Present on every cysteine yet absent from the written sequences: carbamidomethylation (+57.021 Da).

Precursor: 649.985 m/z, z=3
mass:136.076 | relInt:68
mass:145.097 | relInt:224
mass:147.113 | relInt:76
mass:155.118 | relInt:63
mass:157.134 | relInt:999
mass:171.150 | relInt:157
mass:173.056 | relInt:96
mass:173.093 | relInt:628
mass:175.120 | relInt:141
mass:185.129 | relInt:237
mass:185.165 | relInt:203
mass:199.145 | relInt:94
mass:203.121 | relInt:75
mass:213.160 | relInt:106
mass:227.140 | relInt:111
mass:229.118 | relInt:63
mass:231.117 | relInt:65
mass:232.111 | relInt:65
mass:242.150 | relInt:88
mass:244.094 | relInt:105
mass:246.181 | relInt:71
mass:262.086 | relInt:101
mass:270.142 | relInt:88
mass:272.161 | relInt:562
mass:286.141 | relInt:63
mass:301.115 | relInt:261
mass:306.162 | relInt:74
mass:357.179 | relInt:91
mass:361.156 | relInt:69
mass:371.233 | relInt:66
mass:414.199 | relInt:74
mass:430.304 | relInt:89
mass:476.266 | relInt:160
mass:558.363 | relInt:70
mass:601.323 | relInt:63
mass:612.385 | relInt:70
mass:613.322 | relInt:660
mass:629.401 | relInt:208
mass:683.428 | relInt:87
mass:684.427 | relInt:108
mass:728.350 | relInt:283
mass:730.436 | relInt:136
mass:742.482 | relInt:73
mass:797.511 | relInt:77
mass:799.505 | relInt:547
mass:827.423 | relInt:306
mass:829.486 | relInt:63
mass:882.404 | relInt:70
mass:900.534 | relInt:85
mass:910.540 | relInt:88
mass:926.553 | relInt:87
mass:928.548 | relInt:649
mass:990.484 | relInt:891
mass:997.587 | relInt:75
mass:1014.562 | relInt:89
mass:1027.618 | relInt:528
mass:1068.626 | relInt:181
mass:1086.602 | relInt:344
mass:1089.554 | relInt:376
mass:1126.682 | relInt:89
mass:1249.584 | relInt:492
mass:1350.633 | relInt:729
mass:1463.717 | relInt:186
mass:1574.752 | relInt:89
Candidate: AIGDQLTCVYVDHGLMR - 0.99
Monoisotopic mass: 1946.9343 Da
Bond coverage: 14 of 16
Matched peaks: 175.120 y1 | 306.162 y2 | 476.266 y4 | 613.322 y5 | 728.350 y6 | 827.423 y7 | 990.484 y8 | 1089.554 y9 | 1249.584 y10 | 1350.633 y11 | 1463.717 y12 | 185.129 b2 | 242.150 b3 | 357.179 b4 | 1574.752 y13-NH3 | 157.134 a2 | 173.056 int. GD | 244.094 int. DQ | 262.086 int. TC | 286.141 int. IGD | 301.115 int. GDQ | 361.156 int. TCV | 414.199 int. IGDQ | 136.076 Imm-Y

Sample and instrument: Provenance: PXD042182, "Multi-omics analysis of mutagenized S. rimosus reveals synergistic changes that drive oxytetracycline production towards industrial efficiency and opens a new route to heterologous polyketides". Material from Streptomyces rimosus subsp. rimosus was analysed. Recorded for this sample: material: cells. Proteins were digested with trypsin. Instrument | Q Exactive HF. Charge deconvolution was applied to those fragments whose charge was readable.